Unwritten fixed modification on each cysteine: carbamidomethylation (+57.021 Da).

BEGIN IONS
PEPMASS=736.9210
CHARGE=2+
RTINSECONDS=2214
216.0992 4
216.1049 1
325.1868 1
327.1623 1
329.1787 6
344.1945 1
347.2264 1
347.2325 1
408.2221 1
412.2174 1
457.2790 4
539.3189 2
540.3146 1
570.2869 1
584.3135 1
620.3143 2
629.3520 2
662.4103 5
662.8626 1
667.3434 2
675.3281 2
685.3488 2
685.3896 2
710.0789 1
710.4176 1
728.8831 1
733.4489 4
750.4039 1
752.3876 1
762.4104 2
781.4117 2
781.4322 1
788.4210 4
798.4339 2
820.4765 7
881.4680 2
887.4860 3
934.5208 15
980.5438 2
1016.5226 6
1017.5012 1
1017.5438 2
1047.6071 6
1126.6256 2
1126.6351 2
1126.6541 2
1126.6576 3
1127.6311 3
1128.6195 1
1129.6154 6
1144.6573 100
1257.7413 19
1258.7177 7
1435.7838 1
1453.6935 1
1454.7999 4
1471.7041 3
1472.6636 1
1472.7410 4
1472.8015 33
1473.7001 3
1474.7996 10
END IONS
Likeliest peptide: TNIPINSATTLTVK (prob. 99%)
Mods: none | Formula: C64H113N17O22 | Monoisotopic mass: 1471.8246 Da | Error: +1.9 ppm | Intensity explained: 57% | Cleavages seen: 8 of 13
Fragment matches:
347.2264	y3
662.4103	y6
733.4489	y7
820.4765	y8
934.5208	y9
1047.6071	y10
1144.6573	y11
1257.7413	y12
216.0992	b2
329.1787	b3
539.3189	b5
1126.6256	b11
1126.6541	y11-H2O
1127.6311	y11-NH3
408.2221	b4-H2O
325.1868	internal NIP
412.2174	internal PINS

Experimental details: This sample is of Chryseobacterium nematophagum origin. The sample: material: culture supernatant (secreted proteins); genotype: wild type; time: overnight culture; extract: TCA precipitation. Protease: trypsin. Acquisition instrument: timsTOF HT.